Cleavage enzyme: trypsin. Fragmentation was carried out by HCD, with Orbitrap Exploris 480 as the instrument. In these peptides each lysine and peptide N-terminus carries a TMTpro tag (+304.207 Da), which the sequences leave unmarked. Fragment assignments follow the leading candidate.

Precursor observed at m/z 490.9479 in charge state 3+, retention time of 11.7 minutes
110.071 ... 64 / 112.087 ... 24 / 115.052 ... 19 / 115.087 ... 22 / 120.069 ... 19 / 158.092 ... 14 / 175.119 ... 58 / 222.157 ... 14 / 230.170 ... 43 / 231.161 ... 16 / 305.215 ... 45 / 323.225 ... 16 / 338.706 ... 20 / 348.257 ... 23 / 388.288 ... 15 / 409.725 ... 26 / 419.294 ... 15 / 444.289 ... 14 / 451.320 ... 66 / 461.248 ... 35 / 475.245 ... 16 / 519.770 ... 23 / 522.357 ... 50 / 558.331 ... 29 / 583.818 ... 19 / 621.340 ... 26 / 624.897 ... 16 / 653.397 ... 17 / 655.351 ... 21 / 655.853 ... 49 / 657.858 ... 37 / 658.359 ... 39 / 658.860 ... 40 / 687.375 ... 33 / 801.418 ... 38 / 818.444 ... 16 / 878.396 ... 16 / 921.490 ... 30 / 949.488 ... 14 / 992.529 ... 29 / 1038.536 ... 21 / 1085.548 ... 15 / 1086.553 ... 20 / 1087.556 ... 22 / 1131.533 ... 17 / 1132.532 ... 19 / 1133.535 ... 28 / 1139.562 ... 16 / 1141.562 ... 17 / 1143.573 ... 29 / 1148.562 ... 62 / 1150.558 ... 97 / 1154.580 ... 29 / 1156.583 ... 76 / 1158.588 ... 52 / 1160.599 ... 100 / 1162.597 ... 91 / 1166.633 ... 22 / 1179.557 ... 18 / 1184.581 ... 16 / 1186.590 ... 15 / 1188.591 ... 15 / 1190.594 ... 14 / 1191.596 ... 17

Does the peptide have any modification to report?
The answer is no.

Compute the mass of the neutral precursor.
A neutral mass of 1469.822 Da follows from (m/z − 1.00728) × 3.

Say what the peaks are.
m/z 112.087: imm. R-17
m/z 231.161: b(1)^2
m/z 305.215: whole tag
m/z 409.725: b(4)^2
m/z 451.320: y(1)
m/z 475.245: b(5)^2
m/z 522.357: y(2)
m/z 558.331: b(2)-17
m/z 653.397: y(3)
m/z 687.375: b(3)-17
m/z 801.418: b(4)-17
m/z 818.444: b(4)
m/z 921.490: a(5)
m/z 949.488: b(5)

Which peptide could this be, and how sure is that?
1. RNENMAK	99%

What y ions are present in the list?
y1, y2 and y3.